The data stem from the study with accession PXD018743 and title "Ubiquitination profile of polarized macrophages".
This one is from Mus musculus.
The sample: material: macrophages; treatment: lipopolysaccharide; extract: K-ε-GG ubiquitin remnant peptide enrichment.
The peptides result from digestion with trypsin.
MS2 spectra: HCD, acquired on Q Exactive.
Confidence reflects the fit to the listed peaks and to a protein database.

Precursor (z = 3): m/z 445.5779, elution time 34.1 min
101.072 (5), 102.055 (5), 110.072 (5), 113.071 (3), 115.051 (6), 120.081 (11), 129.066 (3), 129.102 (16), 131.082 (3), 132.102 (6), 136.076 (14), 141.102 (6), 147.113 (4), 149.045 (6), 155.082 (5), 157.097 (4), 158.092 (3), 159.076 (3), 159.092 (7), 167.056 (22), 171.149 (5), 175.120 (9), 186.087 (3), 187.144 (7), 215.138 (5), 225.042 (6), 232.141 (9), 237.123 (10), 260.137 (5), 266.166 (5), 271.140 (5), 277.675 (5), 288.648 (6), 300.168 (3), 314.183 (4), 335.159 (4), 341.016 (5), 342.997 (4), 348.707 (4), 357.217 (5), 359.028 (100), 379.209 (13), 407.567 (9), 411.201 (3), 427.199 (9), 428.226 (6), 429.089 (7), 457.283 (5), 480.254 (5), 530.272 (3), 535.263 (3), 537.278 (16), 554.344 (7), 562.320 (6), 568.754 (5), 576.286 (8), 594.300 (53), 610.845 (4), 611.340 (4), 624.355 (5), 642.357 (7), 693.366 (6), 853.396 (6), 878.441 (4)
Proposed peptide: LTK[GG]GQVGGTFGR (prob. 99%)
Formula: C57H95N19O18
Precursor error: +1.2 ppm
Intensity explained: 34%
Backbone bonds with an ion: 9 of 11
Protein: DNA polymerase alpha subunit B (Pola2, P33611)
Species: Mus musculus
Order taken from the database: L1-T2, G4-Q5
Fragment ions:
101.072 → imm. Q
120.081 → imm. F
158.092 → y1-NH3
175.120 → y1
187.144 → a2
215.138 → b2
232.141 → y2
260.137 → y5-H2O 2+
288.648 → y6-H2O 2+
379.209 → y3
428.226 → int K[GG]GQ
457.283 → b3
480.254 → y4
537.278 → y5
576.286 → y6-H2O
594.300 → y6
624.355 → b5-H2O
642.357 → b5
693.366 → y7
878.441 → y9